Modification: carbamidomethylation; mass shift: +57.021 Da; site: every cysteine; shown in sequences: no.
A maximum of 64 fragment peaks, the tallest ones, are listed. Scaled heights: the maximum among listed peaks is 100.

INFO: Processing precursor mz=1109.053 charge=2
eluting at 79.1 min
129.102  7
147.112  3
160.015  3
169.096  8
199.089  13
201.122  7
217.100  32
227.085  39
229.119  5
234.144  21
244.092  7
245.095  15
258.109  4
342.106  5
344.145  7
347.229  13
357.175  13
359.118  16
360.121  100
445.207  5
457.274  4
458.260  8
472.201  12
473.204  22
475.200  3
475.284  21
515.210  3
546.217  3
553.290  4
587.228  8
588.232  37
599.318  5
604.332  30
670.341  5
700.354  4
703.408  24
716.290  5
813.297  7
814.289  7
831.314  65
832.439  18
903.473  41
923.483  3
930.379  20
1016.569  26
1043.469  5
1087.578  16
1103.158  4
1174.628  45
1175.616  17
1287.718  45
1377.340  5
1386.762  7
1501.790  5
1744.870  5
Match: (+26.02)-AM(+15.99)DLDQDVLSALAEVEQLSK
Estimated confidence: good
Bond coverage: 18 of 19
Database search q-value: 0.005
Residues the ladder does not order: A1-M2
Explained peaks:
129.102  7 (y1-H2O)
147.112  3 (y1)
160.015  3 (?)
169.096  8 (?)
199.089  13 (?)
201.122  7 (int LS)
217.100  32 (a2)
227.085  39 (b2-H2O)
229.119  5 (int DL)
234.144  21 (y2)
244.092  7 (int DQ)
245.095  15 (b2)
258.109  4 (int EQ)
342.106  5 (b3-H2O)
344.145  7 (int DLD)
347.229  13 (y3)
357.175  13 (int LDQ)
359.118  16 (int DQD)
360.121  100 (b3)
445.207  5 (a4)
457.274  4 (y4-H2O)
458.260  8 (y4-NH3)
472.201  12 (int DLDQ)
473.204  22 (b4)
475.200  3 (?)
475.284  21 (y4)
515.210  3 (?)
546.217  3 (?)
553.290  4 (?)
587.228  8 (?)
588.232  37 (b5)
599.318  5 (?)
604.332  30 (y5)
670.341  5 (?)
700.354  4 (?)
703.408  24 (y6)
716.290  5 (b6)
813.297  7 (b7-H2O)
814.289  7 (b7-NH3)
831.314  65 (b7)
832.439  18 (y7)
903.473  41 (y8)
923.483  3 (?)
930.379  20 (b8)
1016.569  26 (y9)
1043.469  5 (b9)
1087.578  16 (y10)
1103.158  4 (?)
1174.628  45 (y11)
1175.616  17 (?)
1287.718  45 (y12)
1377.340  5 (?)
1386.762  7 (y13)
1501.790  5 (y14)
1744.870  5 (y16)

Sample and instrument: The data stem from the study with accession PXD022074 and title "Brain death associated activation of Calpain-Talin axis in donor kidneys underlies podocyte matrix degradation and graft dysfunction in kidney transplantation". Sample species: Homo sapiens. Experimental condition: run type: fraction series; material: kidney cortex biopsy, pooled; fraction: gel slice 04. Digestion protease: trypsin. Acquired on Q Exactive HF.